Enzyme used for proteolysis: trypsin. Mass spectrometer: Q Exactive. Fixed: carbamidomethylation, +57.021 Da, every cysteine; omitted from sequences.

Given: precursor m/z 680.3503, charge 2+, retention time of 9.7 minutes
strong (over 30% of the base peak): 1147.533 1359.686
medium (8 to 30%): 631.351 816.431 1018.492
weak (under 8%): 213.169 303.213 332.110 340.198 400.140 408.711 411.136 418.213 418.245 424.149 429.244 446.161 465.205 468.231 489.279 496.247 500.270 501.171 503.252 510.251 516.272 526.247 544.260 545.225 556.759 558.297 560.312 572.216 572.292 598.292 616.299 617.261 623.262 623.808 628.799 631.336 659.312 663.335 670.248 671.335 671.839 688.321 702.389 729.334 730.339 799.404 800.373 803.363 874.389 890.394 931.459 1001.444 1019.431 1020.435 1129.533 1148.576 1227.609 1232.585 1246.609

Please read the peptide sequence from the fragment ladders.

The uncharged mass of the precursor at m/z 680.3503 (2+) is 1358.686 Da.

Reading from the C-terminal end, the y series starts at water plus a proton (19.018):
y2 303.213: +284.195 = a gap that may be K + R (this step gives no order)
y3 418.245: +115.032 = D
y4 489.279: +71.034 = A
y5 560.312: +71.033 = A
y6 631.351: +71.039 = A
y7 702.389: +71.038 = A
y8 816.431: +114.042 = N
y9 931.459: +115.028 = D
y10 1018.492: +87.033 = S
y11 1147.533: +129.041 = E
y12 1246.609: +99.076 = V
Beyond the last y ion, up to the whole peptide (MH+): 113.08 = L/I

Reading the b ions from the N-terminus, with a proton (1.007) as the start:
b ion 544.260: +543.253 = an unassigned stretch
b ion 729.334: +185.074 = a gap that may be A + N, or G + Q (this step gives no order)
b ion 800.373: +71.039 = A

Result: LVESDNAAAAD(284.195 Da), incomplete where a mass is shown. L stands for leucine or isoleucine, which have the same mass.

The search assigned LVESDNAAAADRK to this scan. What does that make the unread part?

Gap 284.195 -> RK (284.196)
Peptide mass: 1358.679 Da (calculated).

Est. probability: 0.99
Peak assignments: 303.21 = y2 | 418.25 = y3 | 489.28 = y4 | 560.31 = y5 | 631.35 = y6 | 702.39 = y7 | 816.43 = y8 | 931.46 = y9 | 1018.49 = y10 | 1147.53 = y11 | 1246.61 = y12 | 623.81 = y12^2 | 544.26 = b5 | 729.33 = b7 | 800.37 = b8 | 799.40 = y8-17 | 1129.53 = y11-18 | 526.25 = b5-18 | 598.29 = b12-18^2 | 671.34 = prec-18^2 | 671.84 = prec-17^2 | 1359.69 = prec | 332.11 = ESD internal